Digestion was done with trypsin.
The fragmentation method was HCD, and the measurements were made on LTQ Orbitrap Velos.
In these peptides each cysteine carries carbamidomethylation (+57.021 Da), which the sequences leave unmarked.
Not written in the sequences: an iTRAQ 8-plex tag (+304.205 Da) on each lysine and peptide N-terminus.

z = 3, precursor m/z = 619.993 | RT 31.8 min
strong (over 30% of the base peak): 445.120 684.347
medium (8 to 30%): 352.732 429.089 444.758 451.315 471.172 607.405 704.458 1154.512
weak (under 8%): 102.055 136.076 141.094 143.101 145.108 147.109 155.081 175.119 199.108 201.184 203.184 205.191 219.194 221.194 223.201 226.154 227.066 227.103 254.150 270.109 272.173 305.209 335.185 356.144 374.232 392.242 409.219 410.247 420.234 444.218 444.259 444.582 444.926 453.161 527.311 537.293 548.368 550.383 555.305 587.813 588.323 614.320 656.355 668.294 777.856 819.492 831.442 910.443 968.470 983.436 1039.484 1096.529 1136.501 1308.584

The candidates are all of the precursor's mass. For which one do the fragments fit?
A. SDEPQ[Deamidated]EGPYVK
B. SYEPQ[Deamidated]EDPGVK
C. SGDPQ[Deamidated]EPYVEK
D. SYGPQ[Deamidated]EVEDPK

Answer B: SYEPQ[Deamidated]EDPGVK. A count of matched b and y ions gives 5 for A, 14 for B, 3 for C and 5 for D.

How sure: confident
Annotated peaks:
  451.315 y1
  550.383 y2
  607.405 y3
  704.458 y4
  352.732 y4++
  410.247 y5++
  587.813 y8++
  392.242 b1
  555.305 b2
  684.347 b3
  910.443 b5
  1039.484 b6
  1154.512 b7
  1308.584 b9
  537.293 b2-H2O
  1136.501 b7-H2O
  527.311 a2
  656.355 a3
  614.320 precursor-NH3+++
  155.081 int PG
  199.108 int EP-CO
  227.103 int EP
  254.150 int PGV
  270.109 int DPG
  356.144 int EPQ[Deamidated]
  471.172 int PQ[Deamidated]ED
  102.055 immonium E
  136.076 immonium Y
  305.209 cleaved tag
  588.323 y8++ iso1